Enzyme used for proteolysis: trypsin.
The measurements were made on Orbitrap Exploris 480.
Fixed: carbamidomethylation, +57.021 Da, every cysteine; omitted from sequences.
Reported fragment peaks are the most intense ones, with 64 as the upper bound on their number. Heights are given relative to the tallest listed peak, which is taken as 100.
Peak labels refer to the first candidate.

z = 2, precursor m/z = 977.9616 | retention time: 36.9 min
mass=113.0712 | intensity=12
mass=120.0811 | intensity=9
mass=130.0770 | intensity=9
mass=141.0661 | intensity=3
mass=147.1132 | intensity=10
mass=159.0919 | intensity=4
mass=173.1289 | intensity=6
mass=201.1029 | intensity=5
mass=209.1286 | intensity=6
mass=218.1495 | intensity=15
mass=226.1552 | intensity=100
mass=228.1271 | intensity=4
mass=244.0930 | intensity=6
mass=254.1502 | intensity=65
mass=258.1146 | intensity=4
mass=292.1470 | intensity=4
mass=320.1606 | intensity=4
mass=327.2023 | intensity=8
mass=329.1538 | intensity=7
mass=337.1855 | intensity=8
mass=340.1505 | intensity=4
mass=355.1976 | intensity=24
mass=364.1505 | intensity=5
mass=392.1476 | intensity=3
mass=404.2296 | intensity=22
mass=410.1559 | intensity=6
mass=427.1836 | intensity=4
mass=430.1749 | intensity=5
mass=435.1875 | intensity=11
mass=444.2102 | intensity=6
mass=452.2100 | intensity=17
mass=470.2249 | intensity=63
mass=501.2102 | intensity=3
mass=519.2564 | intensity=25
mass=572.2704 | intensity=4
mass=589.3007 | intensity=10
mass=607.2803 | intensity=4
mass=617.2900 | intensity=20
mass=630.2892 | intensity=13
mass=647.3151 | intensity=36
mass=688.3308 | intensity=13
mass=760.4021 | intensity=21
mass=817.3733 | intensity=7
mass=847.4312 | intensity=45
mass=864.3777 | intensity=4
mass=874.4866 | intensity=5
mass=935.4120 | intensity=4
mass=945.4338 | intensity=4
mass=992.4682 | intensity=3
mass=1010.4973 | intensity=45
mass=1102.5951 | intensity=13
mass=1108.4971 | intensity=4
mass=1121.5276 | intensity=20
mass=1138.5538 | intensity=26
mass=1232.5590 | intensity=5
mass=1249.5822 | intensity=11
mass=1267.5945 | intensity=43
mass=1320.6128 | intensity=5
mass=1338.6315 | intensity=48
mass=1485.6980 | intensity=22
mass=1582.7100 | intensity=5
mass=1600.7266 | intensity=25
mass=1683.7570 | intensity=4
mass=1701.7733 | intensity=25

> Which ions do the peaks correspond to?
147.1132  y1+
218.1495  y2+
404.2296  y3+
519.2564  y4+
647.3151  y5+
760.4021  y6+
847.4312  y7+
1010.4973  y8+
1138.5538  y9+
1267.5945  y10+
1338.6315  y11+
1485.6980  y12+
1600.7266  y13+
1701.7733  y14+
141.0661  b1+
254.1502  b2+
355.1976  b3+
470.2249  b4+
617.2900  b5+
688.3308  b6+
817.3733  b7+
945.4338  b8+
1108.4971  b9+
630.2892  y5-NH3+
1121.5276  y9-NH3+
1249.5822  y10-H2O+
1320.6128  y11-H2O+
1582.7100  y13-H2O+
1683.7570  y14-H2O+
337.1855  b3-H2O+
452.2100  b4-H2O+
113.0712  a1+
226.1552  a2+
327.2023  a3+
589.3007  a5+
244.0930  internal QD
364.1505  internal TDF
430.1749  internal QDW
435.1875  internal TDFA
444.2102  internal SIQD
501.2102  internal QDWA
120.0811  imm(F)
159.0919  imm(W)

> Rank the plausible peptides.
[Delta:H(2)C(2)]-NLTDFAEQYSIQDWAK
Reliability: probable

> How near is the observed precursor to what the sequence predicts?
m/z calculated: 977.9627. Resulting error: -1.1 ppm.

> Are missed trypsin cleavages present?
None present.

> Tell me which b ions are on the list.
b1, b2, b3, b4, b5, b6, b7, b8 and b9.

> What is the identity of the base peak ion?
m/z 226.1552 is a2+: the first 2 residues (NL), charge 1+, minus CO.